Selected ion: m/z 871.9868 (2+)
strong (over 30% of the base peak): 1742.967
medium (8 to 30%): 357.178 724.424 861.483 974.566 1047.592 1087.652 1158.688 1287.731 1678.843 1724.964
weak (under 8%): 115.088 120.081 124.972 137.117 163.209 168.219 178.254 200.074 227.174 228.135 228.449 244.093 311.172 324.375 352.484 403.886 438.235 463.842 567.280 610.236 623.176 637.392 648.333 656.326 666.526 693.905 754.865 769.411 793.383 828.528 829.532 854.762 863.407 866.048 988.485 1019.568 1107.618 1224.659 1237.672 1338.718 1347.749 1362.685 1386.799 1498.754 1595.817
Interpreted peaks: y5 = 637.392 | y6 +S = 724.424 | y7 +H = 861.483 | y8 +I = 974.566 | y9 +I = 1087.652 | y10 +A = 1158.688 | y11 +E = 1287.731 | y12 +V = 1386.799 | y12^2+ = 693.905 | b2 +EN = 244.093 | b3 +I = 357.178 | b6 +VEA = 656.326 | b7 +I = 769.411 | b4-18 = 438.235 | b5-18 = 567.280 | precursor = 1742.967 | int(II) = 227.174 | int(NI) = 228.135
Top hit: ENIVEAIIHSPELIR[Label:13C(6)15N(4)], 99%
PTMs: a heavy SILAC label on R15
Calculated monoisotopic mass: 1741.9602 Da
Mass error: -0.7 ppm
Bonds covered: 9 of 14
From protein: Importin-7 (IPO7, O95373)
Precursor neutral mass: 1741.959 Da
Order not shown by the fragments: E1-N2, P11-R15

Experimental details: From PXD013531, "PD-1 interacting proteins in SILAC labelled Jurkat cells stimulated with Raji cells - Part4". The sample was obtained from Homo sapiens. Recorded for this sample: strain: Jurkat T cells with heavy-labelled Raji B cells; material: PD-1-OST affinity-purified complexes from cell lysate; extract: Strep-Tactin affinity purification. Enzyme used for proteolysis: trypsin. Acquisition was done on Orbitrap Fusion Lumos. Note that fragments of known charge are reported as if singly charged.